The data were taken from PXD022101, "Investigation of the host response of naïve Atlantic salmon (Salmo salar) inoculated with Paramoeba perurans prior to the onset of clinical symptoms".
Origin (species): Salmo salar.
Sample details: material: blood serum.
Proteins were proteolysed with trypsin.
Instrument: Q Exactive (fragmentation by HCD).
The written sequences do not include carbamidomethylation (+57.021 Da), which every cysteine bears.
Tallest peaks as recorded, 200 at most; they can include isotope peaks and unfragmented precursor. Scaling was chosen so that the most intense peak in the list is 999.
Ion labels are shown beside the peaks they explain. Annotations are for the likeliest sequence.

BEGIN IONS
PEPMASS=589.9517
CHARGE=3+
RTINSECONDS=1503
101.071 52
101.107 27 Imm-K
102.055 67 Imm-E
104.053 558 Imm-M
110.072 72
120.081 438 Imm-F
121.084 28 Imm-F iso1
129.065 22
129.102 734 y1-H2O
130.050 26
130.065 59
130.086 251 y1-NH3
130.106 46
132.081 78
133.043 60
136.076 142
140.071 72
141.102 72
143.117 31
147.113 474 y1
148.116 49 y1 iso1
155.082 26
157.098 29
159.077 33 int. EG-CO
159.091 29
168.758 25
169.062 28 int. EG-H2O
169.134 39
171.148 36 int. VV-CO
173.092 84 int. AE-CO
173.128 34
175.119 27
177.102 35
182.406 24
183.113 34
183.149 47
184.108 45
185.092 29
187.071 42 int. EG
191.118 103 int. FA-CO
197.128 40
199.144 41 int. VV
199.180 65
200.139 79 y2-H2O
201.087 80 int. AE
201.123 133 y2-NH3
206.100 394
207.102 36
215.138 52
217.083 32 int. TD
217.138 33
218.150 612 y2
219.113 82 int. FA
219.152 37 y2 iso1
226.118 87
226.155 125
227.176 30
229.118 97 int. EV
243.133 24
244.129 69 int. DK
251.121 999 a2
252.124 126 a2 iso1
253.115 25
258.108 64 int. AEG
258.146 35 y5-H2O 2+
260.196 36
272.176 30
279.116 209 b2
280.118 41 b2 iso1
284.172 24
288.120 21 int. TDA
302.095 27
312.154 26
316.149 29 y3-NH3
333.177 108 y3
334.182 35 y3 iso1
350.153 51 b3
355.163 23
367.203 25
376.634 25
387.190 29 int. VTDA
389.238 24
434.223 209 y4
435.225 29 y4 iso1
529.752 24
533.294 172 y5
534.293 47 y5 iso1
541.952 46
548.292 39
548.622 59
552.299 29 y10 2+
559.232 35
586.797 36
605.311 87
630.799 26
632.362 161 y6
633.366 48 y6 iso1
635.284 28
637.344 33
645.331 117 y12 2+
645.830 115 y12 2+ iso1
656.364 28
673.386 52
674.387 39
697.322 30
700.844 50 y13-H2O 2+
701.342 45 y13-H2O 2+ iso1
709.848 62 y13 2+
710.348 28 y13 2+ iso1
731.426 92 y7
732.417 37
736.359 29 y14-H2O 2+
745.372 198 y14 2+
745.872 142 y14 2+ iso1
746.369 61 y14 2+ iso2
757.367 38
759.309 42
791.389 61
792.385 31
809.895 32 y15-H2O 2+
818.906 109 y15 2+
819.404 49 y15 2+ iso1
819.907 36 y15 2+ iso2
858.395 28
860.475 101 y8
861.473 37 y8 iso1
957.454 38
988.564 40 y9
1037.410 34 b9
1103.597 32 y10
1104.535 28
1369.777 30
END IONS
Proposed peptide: MFAEGEDKEVVVTDAK 99%
Modified residues: none | Chemical formula: C76H122N18O28S | Theoretical neutral mass: 1766.8397 Da | Precursor error: -3.6 ppm | Intensity explained: 72% | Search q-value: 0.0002 | Organism: Salmo salar | Measured neutral mass: 1766.833 Da | Order not fixed by the main ion series: G5-E6